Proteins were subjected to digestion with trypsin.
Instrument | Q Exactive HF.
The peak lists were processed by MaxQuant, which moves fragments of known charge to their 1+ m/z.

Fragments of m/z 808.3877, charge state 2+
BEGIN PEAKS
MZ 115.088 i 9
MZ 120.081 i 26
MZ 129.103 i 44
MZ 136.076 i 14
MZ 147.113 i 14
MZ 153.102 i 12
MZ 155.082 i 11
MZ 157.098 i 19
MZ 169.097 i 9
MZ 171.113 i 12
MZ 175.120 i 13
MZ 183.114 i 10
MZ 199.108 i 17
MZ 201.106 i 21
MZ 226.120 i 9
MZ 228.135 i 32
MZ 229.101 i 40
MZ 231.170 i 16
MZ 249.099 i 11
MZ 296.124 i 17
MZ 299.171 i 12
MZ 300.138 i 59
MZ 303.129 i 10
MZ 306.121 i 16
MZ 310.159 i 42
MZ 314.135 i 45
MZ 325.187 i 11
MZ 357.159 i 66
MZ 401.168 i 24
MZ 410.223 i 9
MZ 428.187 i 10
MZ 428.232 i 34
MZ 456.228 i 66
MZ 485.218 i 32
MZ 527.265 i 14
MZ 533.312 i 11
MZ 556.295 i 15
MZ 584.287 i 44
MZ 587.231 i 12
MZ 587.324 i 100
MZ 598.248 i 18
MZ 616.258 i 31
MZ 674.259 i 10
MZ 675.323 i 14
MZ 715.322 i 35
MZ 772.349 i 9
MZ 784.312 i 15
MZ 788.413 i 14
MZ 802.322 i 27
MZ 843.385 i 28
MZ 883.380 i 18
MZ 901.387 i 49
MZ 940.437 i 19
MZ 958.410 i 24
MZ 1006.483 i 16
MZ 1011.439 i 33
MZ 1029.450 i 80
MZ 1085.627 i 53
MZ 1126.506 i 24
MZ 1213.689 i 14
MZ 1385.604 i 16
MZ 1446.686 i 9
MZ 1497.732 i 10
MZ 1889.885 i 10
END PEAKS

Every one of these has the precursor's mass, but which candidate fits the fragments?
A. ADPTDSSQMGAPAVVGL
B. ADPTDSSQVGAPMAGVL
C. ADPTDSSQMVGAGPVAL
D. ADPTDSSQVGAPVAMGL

Answer: B

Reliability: confident, 99%
Ions assigned: 231.170 -> y2 | 587.324 -> y6 | 587.231 -> b6 | 674.259 -> b7 | 802.322 -> b8 | 901.387 -> b9 | 958.410 -> b10 | 1029.450 -> b11 | 1126.506 -> b12 | 1385.604 -> b15 | 784.312 -> b8-H2O | 883.380 -> b9-H2O | 1011.439 -> b11-H2O | 226.120 -> internal GAP | 228.135 -> internal VGA | 296.124 -> internal DPT-H2O | 300.138 -> internal APM | 303.129 -> internal SSQ | 314.135 -> internal DPT | 325.187 -> internal VGAP | 357.159 -> internal GAPM | 401.168 -> internal PTDS | 456.228 -> internal PMAGV | 616.258 -> internal PTDSSQ